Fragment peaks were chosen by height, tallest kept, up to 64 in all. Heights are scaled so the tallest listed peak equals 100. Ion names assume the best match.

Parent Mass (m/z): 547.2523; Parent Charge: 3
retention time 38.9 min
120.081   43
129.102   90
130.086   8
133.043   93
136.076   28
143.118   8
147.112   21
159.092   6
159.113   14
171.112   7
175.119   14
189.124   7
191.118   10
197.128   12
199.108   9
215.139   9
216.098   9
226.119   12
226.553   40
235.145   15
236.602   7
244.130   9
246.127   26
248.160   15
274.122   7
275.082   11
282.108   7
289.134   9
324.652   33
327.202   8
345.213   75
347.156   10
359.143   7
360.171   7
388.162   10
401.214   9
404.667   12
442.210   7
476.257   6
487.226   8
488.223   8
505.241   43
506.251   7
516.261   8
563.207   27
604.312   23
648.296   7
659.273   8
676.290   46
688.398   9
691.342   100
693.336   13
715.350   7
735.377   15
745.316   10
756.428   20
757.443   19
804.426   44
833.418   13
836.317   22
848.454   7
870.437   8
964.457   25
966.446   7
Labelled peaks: 129.102 is y(1)-H2O; 130.086 is y(1)-NH3; 133.043 is a(1); 143.118 is internal GL-CO; 147.112 is y(1); 171.112 is internal GL; 199.108 is internal PT; 246.127 is internal LC(cam)-CO; 248.160 is y(2); 274.122 is internal LC(cam); 275.082 is internal GC(cam)G; 282.108 is b(5)(2+); 289.134 is b(2); 327.202 is y(3)-H2O; 345.213 is y(3); 388.162 is internal GC(cam)GL; 487.226 is y(4)-H2O; 488.223 is y(4)-NH3; 505.241 is y(4); 563.207 is b(5); 604.312 is y(5); 648.296 is a(6); 676.290 is b(6); 691.342 is y(6); 804.426 is y(7); 836.317 is b(7); 964.457 is y(8)
Top hit: C(cam)KGC(cam)GLC(cam)ISVC(cam)PTK 0.99
Formula: C65H114N20O21S4; Theoretical neutral mass: 1638.7350 Da; Precursor error: +0.0 ppm; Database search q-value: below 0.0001; From protein: NADH:ubiquinone oxidoreductase chain I-like protein (Ferpe_0348, H9UAE6); Residues: 15-28; Protein's organism: Fervidobacterium pennivorans; Observed mass: 1638.735 Da

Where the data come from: The sample analysed here came from Fervidobacterium pennivorans DSM 9078. Sample details: strain: DSM 9078; genome: CP003260. Proteolysis was carried out with trypsin. Spectra from Orbitrap Exploris 480.